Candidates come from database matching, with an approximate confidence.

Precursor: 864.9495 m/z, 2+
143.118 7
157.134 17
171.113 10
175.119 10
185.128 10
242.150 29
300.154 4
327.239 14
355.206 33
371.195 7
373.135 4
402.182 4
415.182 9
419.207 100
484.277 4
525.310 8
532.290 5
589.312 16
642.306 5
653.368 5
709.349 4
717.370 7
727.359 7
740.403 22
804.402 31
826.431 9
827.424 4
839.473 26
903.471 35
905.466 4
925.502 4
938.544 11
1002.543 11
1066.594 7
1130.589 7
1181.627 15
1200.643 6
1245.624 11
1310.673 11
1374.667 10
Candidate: AIGLEDQVVSQGIPM(ox)R (confidence 0.99)
PTMs: oxidation on M15
Elemental formula: C73H125N21O25S
Calculated monoisotopic mass: 1727.8876 Da
Bond coverage: 13 of 15
From protein: Kynurenine 3-monooxygenase (KMO, A0A3Q1M294)
Residues the ladder does not order: A1-I2, P14-M15
Assigned peaks: 143.118 is internal-IG-CO, 157.134 is a2, 171.113 is internal-IG, 175.119 is y1, 185.128 is b2, 242.150 is b3, 300.154 is internal-GLE, 355.206 is y3-CH4SO, 373.135 is internal-EDQ, 402.182 is y3-NH3, 415.182 is internal-GLED, 419.207 is y3, 484.277 is b5, 525.310 is y5-CH4SO, 532.290 is y4, 589.312 is y5, 653.368 is y6-CH4SO, 709.349 is b7-H2O, 717.370 is y6, 727.359 is b7, 740.403 is y7-CH4SO, 804.402 is y7, 826.431 is b8, 839.473 is y8-CH4SO, 903.471 is y8, 925.502 is b9, 938.544 is y9-CH4SO, 1002.543 is y9, 1066.594 is y10-CH4SO, 1130.589 is y10, 1181.627 is y11-CH4SO, 1245.624 is y11, 1310.673 is y12-CH4SO, 1374.667 is y12

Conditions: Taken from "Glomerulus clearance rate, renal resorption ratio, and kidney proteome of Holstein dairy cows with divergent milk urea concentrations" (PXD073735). The sample analysed here came from Bos taurus. Experimental condition: strain: German Holstein; material: kidney cortex and medulla; medium: total mixed ration, 15% crude protein. Protease for the digest: trypsin. The mass spectrometer was Q Exactive HF.